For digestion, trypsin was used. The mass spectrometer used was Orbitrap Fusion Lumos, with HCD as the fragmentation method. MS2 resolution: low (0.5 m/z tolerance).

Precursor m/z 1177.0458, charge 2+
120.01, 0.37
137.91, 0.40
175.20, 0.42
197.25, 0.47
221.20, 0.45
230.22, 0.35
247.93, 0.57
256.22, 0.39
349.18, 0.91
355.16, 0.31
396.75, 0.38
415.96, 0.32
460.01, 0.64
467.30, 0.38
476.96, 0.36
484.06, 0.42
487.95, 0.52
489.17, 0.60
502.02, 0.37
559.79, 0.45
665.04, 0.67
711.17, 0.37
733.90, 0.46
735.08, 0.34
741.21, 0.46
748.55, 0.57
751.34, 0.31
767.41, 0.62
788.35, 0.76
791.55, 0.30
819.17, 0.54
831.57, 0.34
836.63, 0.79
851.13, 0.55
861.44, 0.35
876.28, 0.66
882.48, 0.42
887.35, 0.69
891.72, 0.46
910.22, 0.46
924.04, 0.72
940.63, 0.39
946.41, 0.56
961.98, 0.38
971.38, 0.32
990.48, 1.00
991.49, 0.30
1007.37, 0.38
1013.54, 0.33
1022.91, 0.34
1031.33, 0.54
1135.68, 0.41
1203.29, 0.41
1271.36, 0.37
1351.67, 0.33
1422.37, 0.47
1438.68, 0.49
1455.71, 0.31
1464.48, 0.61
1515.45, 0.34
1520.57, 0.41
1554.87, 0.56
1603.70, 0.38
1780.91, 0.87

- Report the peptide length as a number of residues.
  19 residues long.

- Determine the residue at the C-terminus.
  Arginine (R)

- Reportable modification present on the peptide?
  Yes, carbamidomethylation on C7.

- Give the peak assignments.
  y1 175.20
y3 349.18
y12^2 767.41
y14 1780.91
y16^2 990.48

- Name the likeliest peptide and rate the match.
  LMEQASC[+57.0215]WEKEEQEILSSR (95%)